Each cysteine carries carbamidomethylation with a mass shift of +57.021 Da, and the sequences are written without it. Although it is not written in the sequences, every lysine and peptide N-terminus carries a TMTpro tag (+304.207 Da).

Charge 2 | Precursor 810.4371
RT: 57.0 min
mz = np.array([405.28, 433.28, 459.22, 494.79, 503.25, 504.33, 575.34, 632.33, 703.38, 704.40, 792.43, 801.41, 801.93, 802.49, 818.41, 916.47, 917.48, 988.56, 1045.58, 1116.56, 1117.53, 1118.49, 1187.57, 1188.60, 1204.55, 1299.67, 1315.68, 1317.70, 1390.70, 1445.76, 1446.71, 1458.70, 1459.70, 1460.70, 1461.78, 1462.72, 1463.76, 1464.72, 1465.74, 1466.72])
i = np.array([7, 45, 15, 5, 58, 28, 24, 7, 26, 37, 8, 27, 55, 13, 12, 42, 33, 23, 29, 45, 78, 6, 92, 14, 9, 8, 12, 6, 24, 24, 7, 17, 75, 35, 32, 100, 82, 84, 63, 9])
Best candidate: QAAENVAESLQR (prob. 99%)
Calculated monoisotopic mass: 1618.8599 Da
Precursor error: -0.2 ppm
Intensity explained: 49%
Cleavages seen: 11 of 11
Observed mass: 1618.860 Da
Annotation: 405.28 a1; 433.28 b1; 459.22 y8 2+; 503.25 y4; 504.33 b2; 575.34 b3; 632.33 y5; 703.38 y6; 704.40 b4; 818.41 b5; 916.47 y8; 988.56 b7; 1045.58 y9; 1116.56 y10; 1117.53 b8; 1118.49 b8 isotope; 1187.57 y11; 1188.60 y11 isotope; 1204.55 b9; 1299.67 b10-H2O; 1317.70 b10; 1445.76 b11; 1446.71 b11 isotope

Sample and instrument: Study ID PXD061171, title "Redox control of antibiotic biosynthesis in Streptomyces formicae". Organism of origin: Streptomyces formicae. The protein sample was treated with trypsin for digestion. Precursors were fragmented using CID; instrument: Orbitrap Eclipse. MS2 resolution: low (0.5 m/z tolerance).